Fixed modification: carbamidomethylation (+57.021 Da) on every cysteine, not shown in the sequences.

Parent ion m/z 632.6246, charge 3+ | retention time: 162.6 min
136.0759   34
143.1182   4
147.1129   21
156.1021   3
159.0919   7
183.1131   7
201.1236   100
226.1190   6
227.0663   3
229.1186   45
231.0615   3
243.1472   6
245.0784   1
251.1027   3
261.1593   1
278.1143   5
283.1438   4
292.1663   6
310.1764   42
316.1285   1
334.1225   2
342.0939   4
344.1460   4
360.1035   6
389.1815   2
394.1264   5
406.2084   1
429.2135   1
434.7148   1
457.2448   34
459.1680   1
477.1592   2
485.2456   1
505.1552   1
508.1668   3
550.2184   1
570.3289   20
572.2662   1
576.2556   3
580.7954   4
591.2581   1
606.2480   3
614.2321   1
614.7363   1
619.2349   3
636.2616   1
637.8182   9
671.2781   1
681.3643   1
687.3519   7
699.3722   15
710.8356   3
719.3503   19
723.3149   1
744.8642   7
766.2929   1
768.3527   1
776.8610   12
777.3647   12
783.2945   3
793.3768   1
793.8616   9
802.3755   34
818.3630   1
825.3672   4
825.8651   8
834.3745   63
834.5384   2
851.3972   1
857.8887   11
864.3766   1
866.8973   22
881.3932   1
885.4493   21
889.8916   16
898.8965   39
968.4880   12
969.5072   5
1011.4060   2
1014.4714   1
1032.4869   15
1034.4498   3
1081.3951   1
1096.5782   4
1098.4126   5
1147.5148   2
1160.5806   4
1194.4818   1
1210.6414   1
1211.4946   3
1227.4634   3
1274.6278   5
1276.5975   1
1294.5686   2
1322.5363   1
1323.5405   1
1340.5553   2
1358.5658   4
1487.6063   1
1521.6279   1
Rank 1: VEDDYNKM[+15.9949]WEIFYK
Estimated probability: 99%
Other candidates: -
Mods: oxidation on M8
Formula: C88H122N18O27S
Theoretical neutral mass: 1894.8448 Da
Mass error: +3.8 ppm
Bonds covered: 13 of 13
Order not shown by the fragments: none
Marked peaks: y1 147.1129 | y2 310.1764 | y3 457.2448 | y4 570.3289 | y5 699.3722 | y6 885.4493 | y7 1032.4869 | y8 1160.5806 | y8++ 580.7954 | y9 1274.6278 | y9++ 637.8182 | y10++ 719.3503 | y11++ 776.8610 | y12++ 834.3745 | y13++ 898.8965 | b2 229.1186 | b3 344.1460 | b4 459.1680 | b7 864.3766 | b8 1011.4060 | y2-H2O 292.1663 | y5-H2O 681.3643 | y6-NH3++ 434.7148 | y7-CH4SO 968.4880 | y7-H2O 1014.4714 | y8-CH4SO 1096.5782 | y10-CH4SO++ 687.3519 | y10-NH3++ 710.8356 | y11-CH4SO++ 744.8642 | y11-NH3++ 768.3527 | y12-CH4SO++ 802.3755 | y12-H2O++ 825.3672 | y12-NH3++ 825.8651 | y13-CH4SO++ 866.8973 | y13-H2O++ 889.8916 | a2 201.1236 | internal ED-H2O 227.0663 | internal DD 231.0615 | internal NK 243.1472 | internal ED 245.0784 | internal IF 261.1593 | internal YN 278.1143 | internal WE 316.1285 | internal M[+15.9949]W 334.1225 | internal EDD-H2O 342.0939 | internal EDD 360.1035 | internal DDY 394.1264 | internal YNK 406.2084 | internal WEI 429.2135 | internal DDYN 508.1668 | internal KM[+15.9949]WE 591.2581 | imm(Y) 136.0759 | imm(W) 159.0919 | y11++ isotope 777.3647

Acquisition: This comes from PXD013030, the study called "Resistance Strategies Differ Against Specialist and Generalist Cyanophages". Sample conditions: organism: Synechococcus; treatment: cyanophage infection. Digest: trypsin. Spectra were acquired by HCD fragmentation; the instrument was Q Exactive.